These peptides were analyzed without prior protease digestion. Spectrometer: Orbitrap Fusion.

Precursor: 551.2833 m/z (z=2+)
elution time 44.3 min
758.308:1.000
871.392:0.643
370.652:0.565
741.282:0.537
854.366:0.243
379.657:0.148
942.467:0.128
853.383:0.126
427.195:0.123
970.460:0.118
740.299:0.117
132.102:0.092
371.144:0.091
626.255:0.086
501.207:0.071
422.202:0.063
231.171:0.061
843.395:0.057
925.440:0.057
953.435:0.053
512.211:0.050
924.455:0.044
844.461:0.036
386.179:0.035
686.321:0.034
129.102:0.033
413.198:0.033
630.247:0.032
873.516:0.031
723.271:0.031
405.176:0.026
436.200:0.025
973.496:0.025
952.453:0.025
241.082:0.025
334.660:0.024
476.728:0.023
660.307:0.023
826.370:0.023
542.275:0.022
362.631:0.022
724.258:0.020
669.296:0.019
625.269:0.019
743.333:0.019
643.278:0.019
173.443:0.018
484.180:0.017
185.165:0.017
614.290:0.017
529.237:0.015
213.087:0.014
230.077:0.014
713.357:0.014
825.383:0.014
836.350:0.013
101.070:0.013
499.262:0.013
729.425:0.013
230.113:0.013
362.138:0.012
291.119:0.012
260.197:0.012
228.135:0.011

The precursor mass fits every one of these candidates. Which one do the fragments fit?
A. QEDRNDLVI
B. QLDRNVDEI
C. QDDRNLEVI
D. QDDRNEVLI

It is A, QEDRNDLVI. Matched fragment ions of the b and y series: 12 for A, 3 for B, 6 for C and 5 for D.

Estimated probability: 99%
Matched peaks: a1 = 101.07; y1 = 132.10; int. ND = 230.08; a2 = 230.11; y2 = 231.17; b2-NH3 = 241.08; b6-H2O++ = 370.65; b6-NH3++ = 371.14; b6++ = 379.66; int. DRN = 386.18; b7-H2O++ = 427.20; b7++ = 436.20; b8-H2O++ = 476.73; int. RNDL = 499.26; int. DRND = 501.21; b4-NH3 = 512.21; b4 = 529.24; parent-H2O++ = 542.28; b5-H2O = 625.27; b5-NH3 = 626.26; b5 = 643.28; y6 = 729.43; b6-H2O = 740.30; b6-NH3 = 741.28; b6 = 758.31; a7 = 843.40; y7 = 844.46; b7-H2O = 853.38; b7-NH3 = 854.37; b7 = 871.39; a8 = 942.47; b8-H2O = 952.45; b8-NH3 = 953.44; b8 = 970.46; y8 = 973.50